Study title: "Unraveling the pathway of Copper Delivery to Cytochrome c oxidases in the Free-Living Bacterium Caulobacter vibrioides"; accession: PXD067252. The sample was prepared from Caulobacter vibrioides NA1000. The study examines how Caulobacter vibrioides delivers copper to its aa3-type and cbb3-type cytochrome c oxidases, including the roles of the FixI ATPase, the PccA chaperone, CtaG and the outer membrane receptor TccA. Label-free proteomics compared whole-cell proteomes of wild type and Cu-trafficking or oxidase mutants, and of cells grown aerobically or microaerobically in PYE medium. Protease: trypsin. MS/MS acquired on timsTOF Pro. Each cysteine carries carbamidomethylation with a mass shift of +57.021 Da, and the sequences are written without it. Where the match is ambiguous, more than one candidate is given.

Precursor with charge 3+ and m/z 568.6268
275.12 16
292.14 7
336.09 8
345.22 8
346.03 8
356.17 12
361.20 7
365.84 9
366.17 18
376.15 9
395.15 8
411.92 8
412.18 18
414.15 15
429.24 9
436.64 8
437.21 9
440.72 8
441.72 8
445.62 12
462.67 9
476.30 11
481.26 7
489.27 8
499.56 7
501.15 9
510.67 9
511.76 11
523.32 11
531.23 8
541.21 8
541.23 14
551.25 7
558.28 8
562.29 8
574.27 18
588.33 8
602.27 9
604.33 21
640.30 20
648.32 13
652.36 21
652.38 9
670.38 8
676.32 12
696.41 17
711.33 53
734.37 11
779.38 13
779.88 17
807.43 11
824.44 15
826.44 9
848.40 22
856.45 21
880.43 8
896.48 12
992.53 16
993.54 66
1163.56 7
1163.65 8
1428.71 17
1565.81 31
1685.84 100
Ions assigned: 696.41 [y6] | 896.48 [y8] | 993.54 [y9] | 1163.65 [y11] | 275.12 [b2] | 412.18 [b3] | 541.23 [b4] | 640.30 [b5] | 711.33 [b6] | 356.17 [b6++] | 779.38 [b14++] | 807.43 [y7-H2O] | 437.21 [internal-HEVA] | 779.88 [b14++ isotope]
Possible peptides:
  HHHEVAPAQ(deam)HELGLK [fairly high]
Precursor error: +2.7 ppm; Intensity explained: 31%; Source protein: Glutamine synthetase (glnA, A0A0H3C9D7); Protein's organism: Caulobacter vibrioides; Measured neutral mass: 1702.859 Da; Residues the ladder does not order: A8-Q9, H10-L14